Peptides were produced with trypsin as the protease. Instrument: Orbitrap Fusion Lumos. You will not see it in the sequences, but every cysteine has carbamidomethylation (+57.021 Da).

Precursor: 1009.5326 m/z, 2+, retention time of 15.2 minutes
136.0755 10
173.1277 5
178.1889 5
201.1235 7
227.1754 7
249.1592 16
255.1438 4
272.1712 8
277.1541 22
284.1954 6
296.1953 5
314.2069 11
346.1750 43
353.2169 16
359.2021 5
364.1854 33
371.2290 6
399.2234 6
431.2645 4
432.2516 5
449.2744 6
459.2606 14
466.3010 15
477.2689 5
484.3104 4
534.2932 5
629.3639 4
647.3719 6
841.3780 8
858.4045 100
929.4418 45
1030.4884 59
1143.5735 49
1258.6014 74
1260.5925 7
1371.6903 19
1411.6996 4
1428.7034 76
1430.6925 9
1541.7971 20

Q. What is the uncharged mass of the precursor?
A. In daltons, 2017.051, from (m/z − 1.00728) × 2.

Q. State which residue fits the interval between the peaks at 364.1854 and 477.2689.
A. gap=113.0835; residue=leucine or isoleucine (L/I); residue mass=113.0841

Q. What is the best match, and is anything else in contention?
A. LYSLLGIDLTAPSNNSSPR - 99%

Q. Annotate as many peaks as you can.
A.
- y2, 272.17
- y3, 359.20
- y8, 858.40
- y9, 929.44
- y10, 1030.49
- y11, 1143.57
- y12, 1258.60
- y13, 1371.69
- y14, 1428.70
- y15, 1541.80
- b2, 277.15
- b3, 364.19
- b4, 477.27
- b6, 647.37
- y2-NH3, 255.14
- y8-NH3, 841.38
- b3-H2O, 346.18
- b4-H2O, 459.26
- b6-H2O, 629.36
- a2, 249.16
- a4, 449.27
- internal-SL-CO, 173.13
- internal-SL, 201.12
- internal-LL, 227.18
- internal-LLG, 284.20
- internal-SLL-H2O, 296.20
- internal-SLL, 314.21
- internal-SLLG, 371.23
- internal-LGID, 399.22
- imm(Y), 136.08

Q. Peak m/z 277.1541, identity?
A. The ion b2 gives the peak at m/z 277.1541; it corresponds to the first 2 residues (LY), charge 1+.

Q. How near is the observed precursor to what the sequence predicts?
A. The deviation from the calculated m/z of 1009.5313 is +1.3 ppm.

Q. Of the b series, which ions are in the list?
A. b2, b3, b4 and b6.

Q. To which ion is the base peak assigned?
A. m/z 858.4045 is y8: the last 8 residues (PSNNSSPR), charge 1+.